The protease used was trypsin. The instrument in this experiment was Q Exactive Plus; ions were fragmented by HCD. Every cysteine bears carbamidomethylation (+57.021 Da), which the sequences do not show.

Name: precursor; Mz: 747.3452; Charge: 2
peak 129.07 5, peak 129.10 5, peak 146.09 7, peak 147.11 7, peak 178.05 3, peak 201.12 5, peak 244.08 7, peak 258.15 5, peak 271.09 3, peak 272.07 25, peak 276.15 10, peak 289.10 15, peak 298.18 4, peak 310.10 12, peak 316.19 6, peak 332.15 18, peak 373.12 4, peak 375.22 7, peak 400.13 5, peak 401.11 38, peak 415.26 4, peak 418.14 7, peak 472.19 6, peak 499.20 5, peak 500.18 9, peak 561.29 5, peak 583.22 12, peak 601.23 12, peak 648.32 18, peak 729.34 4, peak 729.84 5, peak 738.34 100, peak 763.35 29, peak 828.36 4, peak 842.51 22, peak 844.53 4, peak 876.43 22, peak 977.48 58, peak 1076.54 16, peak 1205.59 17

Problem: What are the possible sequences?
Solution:
1. QCEVTLDSGEVEK	99%

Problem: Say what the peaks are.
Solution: 147.11 y1, 276.15 y2, 375.22 y3, 561.29 y5, 648.32 y6, 763.35 y7, 876.43 y8, 977.48 y9, 1076.54 y10, 1205.59 y11, 289.10 b2, 418.14 b3, 129.10 y1-H2O, 258.15 y2-H2O, 271.09 b2-H2O, 272.07 b2-NH3, 400.13 b3-H2O, 401.11 b3-NH3, 499.20 b4-H2O, 500.18 b4-NH3, 601.23 b5-NH3, 828.36 b7-H2O, 738.34 prec-H2O^2+, 201.12 int. VT